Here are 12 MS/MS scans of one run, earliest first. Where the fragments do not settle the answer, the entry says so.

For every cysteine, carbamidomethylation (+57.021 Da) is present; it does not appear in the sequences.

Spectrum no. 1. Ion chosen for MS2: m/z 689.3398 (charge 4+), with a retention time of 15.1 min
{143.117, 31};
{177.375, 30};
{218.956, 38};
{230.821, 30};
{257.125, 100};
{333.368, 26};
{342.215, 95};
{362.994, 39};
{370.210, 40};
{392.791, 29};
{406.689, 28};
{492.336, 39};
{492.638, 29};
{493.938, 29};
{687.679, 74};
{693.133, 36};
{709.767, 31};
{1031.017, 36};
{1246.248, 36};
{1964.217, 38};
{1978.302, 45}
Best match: no reliable match
Precursor neutral mass: 2753.330 Da

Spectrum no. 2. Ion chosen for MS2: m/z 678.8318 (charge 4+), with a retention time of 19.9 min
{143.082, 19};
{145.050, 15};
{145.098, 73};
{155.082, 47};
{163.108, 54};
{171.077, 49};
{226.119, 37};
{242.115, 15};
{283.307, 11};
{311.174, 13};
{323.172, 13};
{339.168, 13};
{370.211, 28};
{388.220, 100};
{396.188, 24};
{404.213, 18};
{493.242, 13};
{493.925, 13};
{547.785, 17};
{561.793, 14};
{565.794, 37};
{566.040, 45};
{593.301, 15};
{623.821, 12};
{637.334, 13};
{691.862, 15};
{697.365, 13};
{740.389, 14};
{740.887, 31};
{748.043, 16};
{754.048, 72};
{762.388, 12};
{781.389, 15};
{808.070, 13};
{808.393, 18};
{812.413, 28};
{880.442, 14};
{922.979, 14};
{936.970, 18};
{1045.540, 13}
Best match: not identified
Precursor neutral mass: 2711.298 Da

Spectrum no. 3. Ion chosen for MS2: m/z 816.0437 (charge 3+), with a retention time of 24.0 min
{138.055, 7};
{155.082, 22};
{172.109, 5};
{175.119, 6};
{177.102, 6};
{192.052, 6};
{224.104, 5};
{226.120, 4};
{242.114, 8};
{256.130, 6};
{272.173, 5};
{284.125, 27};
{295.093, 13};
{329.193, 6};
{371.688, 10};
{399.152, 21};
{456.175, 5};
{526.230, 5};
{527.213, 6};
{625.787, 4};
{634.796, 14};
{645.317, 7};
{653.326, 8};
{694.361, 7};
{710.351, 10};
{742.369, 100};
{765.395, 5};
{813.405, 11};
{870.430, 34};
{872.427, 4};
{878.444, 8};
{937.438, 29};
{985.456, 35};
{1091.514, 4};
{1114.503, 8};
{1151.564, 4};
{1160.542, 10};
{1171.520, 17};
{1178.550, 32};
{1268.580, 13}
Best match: unknown
Precursor neutral mass: 2445.109 Da
Part of the spectrum fits: GDAGPAGPKGEPGSPGENGAPGQMGPR, charge 3, m/z 815.72; its peaks: y1 175.119, y2 272.173, y3 329.193, y6 645.317, y7 742.369, y8 813.405, y9 870.430, b11 937.438, b13 1091.514, b14 1178.550

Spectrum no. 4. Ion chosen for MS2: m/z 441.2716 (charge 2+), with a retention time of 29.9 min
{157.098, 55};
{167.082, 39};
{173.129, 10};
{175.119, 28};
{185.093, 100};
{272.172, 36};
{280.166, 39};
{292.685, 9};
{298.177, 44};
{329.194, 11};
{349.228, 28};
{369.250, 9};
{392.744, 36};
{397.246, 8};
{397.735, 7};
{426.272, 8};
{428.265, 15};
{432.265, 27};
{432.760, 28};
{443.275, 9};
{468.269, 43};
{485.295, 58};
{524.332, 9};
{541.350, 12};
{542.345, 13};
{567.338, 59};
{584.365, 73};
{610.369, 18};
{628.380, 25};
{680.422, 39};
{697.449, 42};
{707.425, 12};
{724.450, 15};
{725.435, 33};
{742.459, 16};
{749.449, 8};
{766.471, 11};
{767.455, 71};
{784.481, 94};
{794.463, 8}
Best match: unknown
Precursor neutral mass: 880.529 Da

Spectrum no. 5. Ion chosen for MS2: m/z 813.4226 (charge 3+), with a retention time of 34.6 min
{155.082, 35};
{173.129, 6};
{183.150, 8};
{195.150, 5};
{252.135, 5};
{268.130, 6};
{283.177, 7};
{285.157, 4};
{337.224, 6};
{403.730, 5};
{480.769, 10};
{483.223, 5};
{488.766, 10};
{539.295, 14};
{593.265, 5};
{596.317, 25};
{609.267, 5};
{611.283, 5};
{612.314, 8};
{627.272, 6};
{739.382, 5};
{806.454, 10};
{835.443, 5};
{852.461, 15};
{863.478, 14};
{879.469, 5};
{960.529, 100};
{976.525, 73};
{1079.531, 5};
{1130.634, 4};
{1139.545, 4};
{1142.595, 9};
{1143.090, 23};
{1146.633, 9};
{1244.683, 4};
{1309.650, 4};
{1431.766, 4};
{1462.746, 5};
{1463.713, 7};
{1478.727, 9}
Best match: unknown
Precursor neutral mass: 2437.246 Da

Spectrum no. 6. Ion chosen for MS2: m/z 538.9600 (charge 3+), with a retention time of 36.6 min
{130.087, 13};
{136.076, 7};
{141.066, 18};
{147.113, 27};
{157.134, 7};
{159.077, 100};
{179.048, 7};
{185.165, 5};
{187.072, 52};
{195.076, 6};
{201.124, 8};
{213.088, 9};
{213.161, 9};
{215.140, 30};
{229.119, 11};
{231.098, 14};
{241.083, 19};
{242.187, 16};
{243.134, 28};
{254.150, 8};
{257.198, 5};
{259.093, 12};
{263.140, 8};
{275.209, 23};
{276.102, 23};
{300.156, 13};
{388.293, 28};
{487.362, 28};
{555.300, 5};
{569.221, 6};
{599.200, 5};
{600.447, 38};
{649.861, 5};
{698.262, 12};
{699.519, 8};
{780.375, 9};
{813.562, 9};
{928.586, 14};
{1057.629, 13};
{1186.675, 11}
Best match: ADLEEVVKVCPSLR
Chance of being right: 35%
Alternative assignments: none
Precursor neutral mass: 1613.858 Da
Annotated peaks:
{130.087, 13} none;
{136.076, 7} none;
{141.066, 18} none;
{147.113, 27} none;
{157.134, 7} none;
{159.077, 100} a2;
{179.048, 7} none;
{185.165, 5} none;
{187.072, 52} b2;
{195.076, 6} none;
{201.124, 8} none;
{213.088, 9} none;
{213.161, 9} none;
{215.140, 30} none;
{229.119, 11} none;
{231.098, 14} none;
{241.083, 19} none;
{242.187, 16} none;
{243.134, 28} none;
{254.150, 8} none;
{257.198, 5} none;
{259.093, 12} none;
{263.140, 8} none;
{275.209, 23} none;
{276.102, 23} none;
{300.156, 13} b3;
{388.293, 28} none;
{487.362, 28} none;
{555.300, 5} none;
{569.221, 6} none;
{599.200, 5} none;
{600.447, 38} none;
{649.861, 5} none;
{698.262, 12} none;
{699.519, 8} none;
{780.375, 9} none;
{813.562, 9} none;
{928.586, 14} none;
{1057.629, 13} y9;
{1186.675, 11} y10

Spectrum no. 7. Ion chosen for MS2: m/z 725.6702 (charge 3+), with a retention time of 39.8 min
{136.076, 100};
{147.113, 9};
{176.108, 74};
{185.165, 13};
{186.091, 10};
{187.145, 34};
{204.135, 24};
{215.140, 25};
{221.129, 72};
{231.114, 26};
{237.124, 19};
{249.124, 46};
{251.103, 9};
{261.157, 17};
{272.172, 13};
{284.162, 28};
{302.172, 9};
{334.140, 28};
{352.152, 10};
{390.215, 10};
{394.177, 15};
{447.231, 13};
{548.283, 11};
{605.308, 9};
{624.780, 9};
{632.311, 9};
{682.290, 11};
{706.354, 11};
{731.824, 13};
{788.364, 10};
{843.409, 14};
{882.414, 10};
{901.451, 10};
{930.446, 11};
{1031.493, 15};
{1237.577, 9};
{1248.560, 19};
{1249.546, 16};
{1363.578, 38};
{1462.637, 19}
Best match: unassigned
Precursor neutral mass: 2173.989 Da

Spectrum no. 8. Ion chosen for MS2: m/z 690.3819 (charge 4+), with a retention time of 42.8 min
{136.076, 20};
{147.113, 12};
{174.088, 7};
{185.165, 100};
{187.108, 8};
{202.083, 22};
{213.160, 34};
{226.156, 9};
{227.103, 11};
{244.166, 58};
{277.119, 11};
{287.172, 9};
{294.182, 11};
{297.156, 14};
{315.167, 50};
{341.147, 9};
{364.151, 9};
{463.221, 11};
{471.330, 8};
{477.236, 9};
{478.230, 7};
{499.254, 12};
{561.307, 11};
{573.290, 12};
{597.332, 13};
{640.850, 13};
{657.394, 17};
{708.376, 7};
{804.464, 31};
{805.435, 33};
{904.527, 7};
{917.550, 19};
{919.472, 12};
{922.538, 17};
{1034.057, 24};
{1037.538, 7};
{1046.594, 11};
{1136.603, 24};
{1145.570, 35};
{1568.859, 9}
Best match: none found
Precursor neutral mass: 2757.498 Da

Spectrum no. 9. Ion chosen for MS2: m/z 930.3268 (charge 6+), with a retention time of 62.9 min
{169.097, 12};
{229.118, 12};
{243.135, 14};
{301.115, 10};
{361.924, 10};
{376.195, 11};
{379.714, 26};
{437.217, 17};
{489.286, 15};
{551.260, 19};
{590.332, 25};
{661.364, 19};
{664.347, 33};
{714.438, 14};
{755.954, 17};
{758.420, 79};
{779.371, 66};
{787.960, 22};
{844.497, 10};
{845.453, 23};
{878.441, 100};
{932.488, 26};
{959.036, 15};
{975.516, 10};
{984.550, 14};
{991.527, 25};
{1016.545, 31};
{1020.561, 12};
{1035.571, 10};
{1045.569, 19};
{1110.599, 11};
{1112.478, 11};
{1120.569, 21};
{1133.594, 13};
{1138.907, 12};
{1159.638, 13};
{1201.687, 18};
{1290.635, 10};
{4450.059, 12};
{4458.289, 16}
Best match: no peptide assigned
Precursor neutral mass: 5575.917 Da

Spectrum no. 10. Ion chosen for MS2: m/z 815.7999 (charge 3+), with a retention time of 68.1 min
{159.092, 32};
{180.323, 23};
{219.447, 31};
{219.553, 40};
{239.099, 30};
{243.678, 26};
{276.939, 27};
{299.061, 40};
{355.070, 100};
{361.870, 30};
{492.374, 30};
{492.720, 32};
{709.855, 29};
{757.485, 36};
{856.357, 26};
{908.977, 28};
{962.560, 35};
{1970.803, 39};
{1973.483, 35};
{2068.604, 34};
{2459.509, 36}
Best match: none found
Precursor neutral mass: 2444.378 Da

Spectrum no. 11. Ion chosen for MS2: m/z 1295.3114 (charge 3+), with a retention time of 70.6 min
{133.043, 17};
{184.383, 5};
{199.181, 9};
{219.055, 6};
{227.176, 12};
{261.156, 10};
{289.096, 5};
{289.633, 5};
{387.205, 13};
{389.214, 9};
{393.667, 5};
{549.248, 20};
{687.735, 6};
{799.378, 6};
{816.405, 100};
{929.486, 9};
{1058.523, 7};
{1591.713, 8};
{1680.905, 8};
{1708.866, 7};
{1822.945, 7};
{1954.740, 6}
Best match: LFQTEPLCAIQDAEGTIHEVKAACREEIQSNAVR
Chance of being right: 60%
Alternative assignments: none
Precursor neutral mass: 3882.912 Da
Annotated peaks:
{133.043, 17} immonium C(cam);
{184.383, 5} none;
{199.181, 9} none;
{219.055, 6} none;
{227.176, 12} none;
{261.156, 10} b2;
{289.096, 5} none;
{289.633, 5} none;
{387.205, 13} none;
{389.214, 9} b3;
{393.667, 5} none;
{549.248, 20} none;
{687.735, 6} none;
{799.378, 6} none;
{816.405, 100} y14++;
{929.486, 9} none;
{1058.523, 7} none;
{1591.713, 8} none;
{1680.905, 8} none;
{1708.866, 7} none;
{1822.945, 7} none;
{1954.740, 6} none

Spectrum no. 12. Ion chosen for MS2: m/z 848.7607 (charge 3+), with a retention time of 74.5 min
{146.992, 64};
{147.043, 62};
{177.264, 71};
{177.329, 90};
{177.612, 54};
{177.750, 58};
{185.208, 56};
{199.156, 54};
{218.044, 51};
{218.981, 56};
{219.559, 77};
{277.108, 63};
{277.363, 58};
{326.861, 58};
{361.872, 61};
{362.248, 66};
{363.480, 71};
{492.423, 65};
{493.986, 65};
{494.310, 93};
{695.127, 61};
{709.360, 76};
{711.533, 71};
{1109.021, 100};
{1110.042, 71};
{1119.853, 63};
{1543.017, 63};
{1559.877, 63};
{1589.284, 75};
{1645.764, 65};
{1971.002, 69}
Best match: unidentified
Precursor neutral mass: 2543.260 Da

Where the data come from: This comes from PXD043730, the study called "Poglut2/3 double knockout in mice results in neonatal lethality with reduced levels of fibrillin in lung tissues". Species sampled: Mus musculus. Digestion enzyme: trypsin. Fragment spectra were generated by HCD and measured on Q Exactive.